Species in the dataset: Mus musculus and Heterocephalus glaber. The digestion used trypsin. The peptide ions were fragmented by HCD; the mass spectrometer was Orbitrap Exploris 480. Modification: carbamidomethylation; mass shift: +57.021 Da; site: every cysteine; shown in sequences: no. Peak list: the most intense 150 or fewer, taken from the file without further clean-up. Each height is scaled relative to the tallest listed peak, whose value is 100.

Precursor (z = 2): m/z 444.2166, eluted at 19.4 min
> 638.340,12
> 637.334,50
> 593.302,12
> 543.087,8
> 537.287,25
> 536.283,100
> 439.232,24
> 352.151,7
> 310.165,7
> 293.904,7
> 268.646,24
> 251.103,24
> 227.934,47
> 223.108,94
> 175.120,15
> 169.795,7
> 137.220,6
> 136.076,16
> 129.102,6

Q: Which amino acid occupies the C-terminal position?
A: Arginine, written R.

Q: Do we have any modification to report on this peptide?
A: Negative.

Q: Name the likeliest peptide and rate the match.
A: SYTPYTR
Estimated confidence: high, 95%

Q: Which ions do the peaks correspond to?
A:
136.076  immonium Y
175.120  y1
223.108  a2
251.103  b2
268.646  y4^2
310.165  y5-18^2
352.151  b3
439.232  y3
536.283  y4
537.287  y4 iso1
637.334  y5
638.340  y5 iso1

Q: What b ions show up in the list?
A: b2 and b3.